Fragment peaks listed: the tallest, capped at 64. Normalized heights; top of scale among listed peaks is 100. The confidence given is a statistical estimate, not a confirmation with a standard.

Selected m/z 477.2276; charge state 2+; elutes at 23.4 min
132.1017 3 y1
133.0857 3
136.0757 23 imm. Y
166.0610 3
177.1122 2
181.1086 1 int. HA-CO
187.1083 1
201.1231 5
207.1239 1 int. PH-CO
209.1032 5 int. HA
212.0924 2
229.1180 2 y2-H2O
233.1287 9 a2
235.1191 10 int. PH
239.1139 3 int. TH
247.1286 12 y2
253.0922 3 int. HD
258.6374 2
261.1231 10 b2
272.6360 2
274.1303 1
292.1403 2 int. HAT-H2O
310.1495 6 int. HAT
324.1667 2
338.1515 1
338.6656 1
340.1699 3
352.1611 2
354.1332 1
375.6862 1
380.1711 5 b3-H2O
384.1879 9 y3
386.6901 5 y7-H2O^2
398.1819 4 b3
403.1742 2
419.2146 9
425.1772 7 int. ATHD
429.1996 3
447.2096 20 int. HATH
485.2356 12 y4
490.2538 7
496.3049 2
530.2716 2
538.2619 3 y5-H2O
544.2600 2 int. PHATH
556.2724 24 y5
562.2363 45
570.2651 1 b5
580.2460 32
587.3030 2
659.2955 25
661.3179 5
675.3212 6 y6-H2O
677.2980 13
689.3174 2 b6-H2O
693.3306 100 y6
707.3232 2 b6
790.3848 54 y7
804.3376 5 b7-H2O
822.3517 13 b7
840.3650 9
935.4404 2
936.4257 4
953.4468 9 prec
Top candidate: YPHATHDL
Confidence: 99%
Molecular formula: C43H60N12O13; Error: +0.4 ppm; Intensity explained: 66%; Bonds covered: 7 of 7; Protein: Poly(rC)-binding protein 1 (PCBP1, Q15365); Taxon: Homo sapiens; Measured neutral mass: 952.441 Da; Residues whose order the peaks leave open: none

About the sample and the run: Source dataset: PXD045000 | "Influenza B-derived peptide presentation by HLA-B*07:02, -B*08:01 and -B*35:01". Source species: Homo sapiens. Conditions of this sample: strain: C1R.B*35:01; material: B-lymphoblastoid cells; genotype: transfected with HLA-B*35:01; treatment: uninfected; extract: HLA class I peptides immunopurified with W6/32 antibody; fraction: pool 9. The peptides were measured without protease digestion. Instrument of acquisition: Q Exactive.